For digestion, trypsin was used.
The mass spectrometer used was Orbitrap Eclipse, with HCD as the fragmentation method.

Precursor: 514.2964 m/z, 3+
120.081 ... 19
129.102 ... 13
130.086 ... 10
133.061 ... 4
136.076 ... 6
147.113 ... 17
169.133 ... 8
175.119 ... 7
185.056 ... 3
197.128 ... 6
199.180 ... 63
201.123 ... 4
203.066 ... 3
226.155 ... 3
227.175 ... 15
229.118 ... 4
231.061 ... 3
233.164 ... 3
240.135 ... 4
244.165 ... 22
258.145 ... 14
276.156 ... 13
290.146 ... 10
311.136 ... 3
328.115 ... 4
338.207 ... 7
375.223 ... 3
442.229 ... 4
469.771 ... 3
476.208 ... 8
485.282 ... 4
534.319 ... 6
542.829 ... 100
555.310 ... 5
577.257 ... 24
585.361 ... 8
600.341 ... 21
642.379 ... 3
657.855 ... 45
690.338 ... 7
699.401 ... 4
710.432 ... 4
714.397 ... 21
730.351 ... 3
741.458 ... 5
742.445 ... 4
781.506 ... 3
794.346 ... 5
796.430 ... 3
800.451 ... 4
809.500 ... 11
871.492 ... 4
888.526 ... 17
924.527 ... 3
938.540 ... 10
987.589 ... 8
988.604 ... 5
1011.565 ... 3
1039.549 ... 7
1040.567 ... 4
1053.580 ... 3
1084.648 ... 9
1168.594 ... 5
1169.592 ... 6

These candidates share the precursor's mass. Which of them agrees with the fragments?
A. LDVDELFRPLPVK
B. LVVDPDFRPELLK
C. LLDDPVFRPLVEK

LLDDPVFRPLVEK, listed as C. Counting the matched b and y ions gives 3 for A, 4 for B and 14 for C.

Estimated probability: 99%
Matched peaks: 147.113 -> y1 | 276.156 -> y2 | 375.223 -> y3 | 585.361 -> y5 | 741.458 -> y6 | 888.526 -> y7 | 987.589 -> y8 | 1084.648 -> y9 | 542.829 -> y9++ | 600.341 -> y10++ | 657.855 -> y11++ | 714.397 -> y12++ | 227.175 -> b2 | 1053.580 -> b9 | 129.102 -> y1-H2O | 130.086 -> y1-NH3 | 258.145 -> y2-H2O | 534.319 -> y9-NH3++ | 199.180 -> a2 | 169.133 -> int. PV-CO | 197.128 -> int. PV | 201.123 -> int. LD-CO | 203.066 -> int. DD-CO | 229.118 -> int. LD | 231.061 -> int. DD | 328.115 -> int. DDP | 710.432 -> int. PVFRPL | 120.081 -> imm. F